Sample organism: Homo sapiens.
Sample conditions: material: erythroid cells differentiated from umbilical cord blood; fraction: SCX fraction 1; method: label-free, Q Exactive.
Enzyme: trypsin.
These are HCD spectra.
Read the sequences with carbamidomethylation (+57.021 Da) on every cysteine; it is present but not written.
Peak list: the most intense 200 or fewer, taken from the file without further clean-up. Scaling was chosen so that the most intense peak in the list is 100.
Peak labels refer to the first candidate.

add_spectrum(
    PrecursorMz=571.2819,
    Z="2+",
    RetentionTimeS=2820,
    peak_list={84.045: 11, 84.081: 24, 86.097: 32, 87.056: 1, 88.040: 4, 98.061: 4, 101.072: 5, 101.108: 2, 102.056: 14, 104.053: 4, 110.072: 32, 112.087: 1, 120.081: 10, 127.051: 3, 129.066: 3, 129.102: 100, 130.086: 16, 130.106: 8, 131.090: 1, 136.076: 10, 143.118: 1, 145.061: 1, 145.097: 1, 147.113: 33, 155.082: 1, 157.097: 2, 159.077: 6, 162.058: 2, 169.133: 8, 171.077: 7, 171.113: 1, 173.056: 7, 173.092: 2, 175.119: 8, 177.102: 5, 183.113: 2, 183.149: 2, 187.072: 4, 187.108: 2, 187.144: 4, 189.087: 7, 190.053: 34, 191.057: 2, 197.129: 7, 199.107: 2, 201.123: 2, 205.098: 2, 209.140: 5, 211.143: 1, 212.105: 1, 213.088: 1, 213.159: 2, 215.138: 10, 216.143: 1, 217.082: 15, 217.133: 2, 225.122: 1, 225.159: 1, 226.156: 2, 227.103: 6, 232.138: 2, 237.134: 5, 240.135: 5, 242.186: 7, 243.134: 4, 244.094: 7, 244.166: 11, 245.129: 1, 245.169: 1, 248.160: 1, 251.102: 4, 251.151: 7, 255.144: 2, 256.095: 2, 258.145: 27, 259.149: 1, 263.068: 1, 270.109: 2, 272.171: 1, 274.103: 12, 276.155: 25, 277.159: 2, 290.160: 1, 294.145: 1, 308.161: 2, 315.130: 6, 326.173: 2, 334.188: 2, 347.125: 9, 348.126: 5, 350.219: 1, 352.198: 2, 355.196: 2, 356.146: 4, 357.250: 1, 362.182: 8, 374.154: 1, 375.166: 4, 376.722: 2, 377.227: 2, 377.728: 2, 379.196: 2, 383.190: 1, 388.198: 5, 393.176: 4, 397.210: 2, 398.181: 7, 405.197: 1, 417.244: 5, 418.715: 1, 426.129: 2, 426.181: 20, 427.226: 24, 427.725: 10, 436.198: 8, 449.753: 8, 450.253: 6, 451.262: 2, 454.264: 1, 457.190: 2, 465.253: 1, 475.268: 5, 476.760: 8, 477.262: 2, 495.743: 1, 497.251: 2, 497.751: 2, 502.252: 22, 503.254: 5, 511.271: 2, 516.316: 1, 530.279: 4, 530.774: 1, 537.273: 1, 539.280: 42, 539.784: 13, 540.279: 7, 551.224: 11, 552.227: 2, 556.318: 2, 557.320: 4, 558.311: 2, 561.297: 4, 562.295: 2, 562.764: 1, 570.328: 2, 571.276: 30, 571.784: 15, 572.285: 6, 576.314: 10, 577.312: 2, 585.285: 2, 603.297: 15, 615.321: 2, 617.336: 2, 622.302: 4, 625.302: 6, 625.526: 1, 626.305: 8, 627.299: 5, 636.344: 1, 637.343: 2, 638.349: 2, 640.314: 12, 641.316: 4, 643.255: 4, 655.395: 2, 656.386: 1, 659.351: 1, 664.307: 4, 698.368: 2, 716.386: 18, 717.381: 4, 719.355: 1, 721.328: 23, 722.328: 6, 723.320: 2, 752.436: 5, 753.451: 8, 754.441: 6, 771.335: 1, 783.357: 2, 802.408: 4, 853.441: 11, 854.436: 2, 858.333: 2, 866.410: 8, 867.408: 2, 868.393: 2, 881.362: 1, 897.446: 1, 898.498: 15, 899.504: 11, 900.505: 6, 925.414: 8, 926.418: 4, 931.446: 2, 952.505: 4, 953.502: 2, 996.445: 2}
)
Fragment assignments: 84.045: E-H2O immonium; 84.081: K-NH3 immonium; 86.097: L/I immonium; 101.108: K immonium; 102.056: E immonium; 104.053: M immonium; 110.072: H immonium; 129.102: y_1-H2O; 130.086: y_1-NH3; 130.106: y_1-H2O iso1; 131.090: y_1-NH3 iso1; 147.113: y_1; 162.058: a_1; 190.053: b_1; 191.057: b_1 iso1; 225.122: b_2-CH4SO; 258.145: y_2-H2O; 259.149: y_2-H2O iso1; 276.155: y_2; 277.159: y_2 iso1; 334.188: internal-HLT-H2O; 350.219: internal-VHL; 352.198: internal-HLT; 356.146: internal-PEE; 362.182: b_3-CH4SO; 398.181: a_3; 405.197: y_3; 418.715: y_7-NH3++; 426.181: b_3; 427.226: y_7++; 427.725: y_7++ iso1; 457.190: internal-TPEE; 475.268: b_4-CH4SO; 476.760: y_8++; 477.262: y_8++ iso1; 502.252: y_4; 503.254: y_4 iso1; 539.280: prec-CH4SO++; 539.784: prec-CH4SO++ iso1; 562.764: prec-NH3++; 576.314: b_5-CH4SO; 577.312: b_5-CH4SO iso1; 585.285: y_5-H2O; 603.297: y_5; 622.302: b_5-H2O; 640.314: b_5; 641.316: b_5 iso1; 698.368: y_6-H2O; 716.386: y_6; 719.355: b_6-H2O; 802.408: b_7-CH4SO; 853.441: y_7; 866.410: b_7; 867.408: b_7 iso1; 931.446: b_8-CH4SO; 952.505: y_8; 953.502: y_8 iso1
Best candidate: [Acetyl]-M[Oxidation]VHLTPEEK
How sure: very strong
Close rivals: none found
Modified residues: acetylation on the N-terminus and oxidation on M1
Molecular formula: C49H80N12O17S
Share of listed intensity explained: 53%
Cleavages seen: 8 of 8